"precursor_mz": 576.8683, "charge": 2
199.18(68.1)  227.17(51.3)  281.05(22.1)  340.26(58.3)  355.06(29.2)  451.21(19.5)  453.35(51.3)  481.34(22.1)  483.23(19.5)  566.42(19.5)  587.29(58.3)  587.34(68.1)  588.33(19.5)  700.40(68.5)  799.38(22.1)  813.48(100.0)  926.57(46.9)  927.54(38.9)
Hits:
1. LLIILPDSIR [0.90]
Chemical formula: C54H97N13O14
Error: -5.0 ppm
Matched intensity: 59%
Cleavages seen: 4 of 9
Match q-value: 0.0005
Taxon: Opisthorchis viverrini
Measured neutral mass: 1151.722 Da
Peaks accounted for:
813.48: y7
700.40: y6
199.18: a2
340.26: b3
227.17: b2
453.35: b4
926.57: y8
566.42: b5

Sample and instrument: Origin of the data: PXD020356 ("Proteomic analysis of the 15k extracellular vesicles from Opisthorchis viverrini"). This one is from Opisthorchis viverrini. Conditions of this sample: material: extracellular vesicles pelleting at 15,000 g (microvesicles); extract: EV cargo (luminal) proteins. enzyme=trypsin. Acquisition instrument: TripleTOF 6600.